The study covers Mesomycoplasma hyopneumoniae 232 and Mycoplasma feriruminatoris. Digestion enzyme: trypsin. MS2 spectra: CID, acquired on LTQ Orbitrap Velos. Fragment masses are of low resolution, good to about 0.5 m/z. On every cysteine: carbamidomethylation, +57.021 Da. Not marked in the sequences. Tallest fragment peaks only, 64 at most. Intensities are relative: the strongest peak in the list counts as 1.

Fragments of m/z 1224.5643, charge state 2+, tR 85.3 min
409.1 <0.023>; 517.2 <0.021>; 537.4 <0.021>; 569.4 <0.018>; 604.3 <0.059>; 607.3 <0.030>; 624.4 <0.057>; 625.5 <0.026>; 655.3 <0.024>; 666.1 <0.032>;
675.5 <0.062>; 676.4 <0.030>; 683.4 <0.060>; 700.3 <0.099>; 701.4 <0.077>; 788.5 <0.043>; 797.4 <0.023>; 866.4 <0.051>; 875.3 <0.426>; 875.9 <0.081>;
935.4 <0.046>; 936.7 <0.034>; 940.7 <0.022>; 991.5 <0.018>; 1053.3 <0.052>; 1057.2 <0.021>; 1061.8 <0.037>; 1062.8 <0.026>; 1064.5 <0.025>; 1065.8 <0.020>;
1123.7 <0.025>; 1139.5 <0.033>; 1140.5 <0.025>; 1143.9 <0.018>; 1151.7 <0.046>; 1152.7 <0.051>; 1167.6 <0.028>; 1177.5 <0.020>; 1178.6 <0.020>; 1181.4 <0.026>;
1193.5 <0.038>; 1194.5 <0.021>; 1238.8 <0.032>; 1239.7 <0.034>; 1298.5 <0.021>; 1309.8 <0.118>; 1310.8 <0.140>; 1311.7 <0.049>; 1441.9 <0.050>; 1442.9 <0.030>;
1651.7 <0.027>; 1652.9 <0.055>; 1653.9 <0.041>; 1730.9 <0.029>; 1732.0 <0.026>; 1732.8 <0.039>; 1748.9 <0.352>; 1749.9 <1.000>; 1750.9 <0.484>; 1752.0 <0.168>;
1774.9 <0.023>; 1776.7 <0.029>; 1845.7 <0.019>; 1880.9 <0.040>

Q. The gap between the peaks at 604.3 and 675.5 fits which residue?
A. It works out to 71.2, which fits alanine (A) (residue mass 71.0).

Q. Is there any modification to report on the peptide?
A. No, none to report.

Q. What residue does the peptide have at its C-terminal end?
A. Lysine, K.

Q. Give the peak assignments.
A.
- y4, 517.2
- y5, 604.3
- y6, 675.5
- y7, 788.5
- y8, 935.4
- y9, 1064.5
- y10, 1151.7
- y11, 1238.8
- y12, 1309.8
- y15, 1651.7
- y16, 1748.9
- y16++, 875.3
- y17++, 940.7
- b4, 569.4
- b5, 700.3
- b6, 797.4
- b9, 1139.5
- y16-H2O, 1730.9
- b5-NH3, 683.4
- b8-NH3, 991.5
- b10-NH3, 1193.5
- a7, 866.4
- y6 isotope, 676.4
- b9 isotope, 1140.5
- b10-NH3 isotope, 1194.5
- y16-H2O isotope, 1732.0

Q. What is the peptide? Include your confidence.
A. YYQNMPPNMASSEFLASEIQK
Confidence: 99%

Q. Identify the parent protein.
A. Probable cytosol aminopeptidase (pepA, Q600J3, Mesomycoplasma hyopneumoniae), residues 152 to 172.

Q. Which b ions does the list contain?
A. b4, b5, b6 and b9.

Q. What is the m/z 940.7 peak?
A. Ion y17++ is the peak at m/z 940.7: the last 17 residues (MPPNMASSEFLASEIQK), charge 2+.

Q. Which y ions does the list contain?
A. y4, y5, y6, y7, y8, y9, y10, y11, y12, y15, y16 and y17.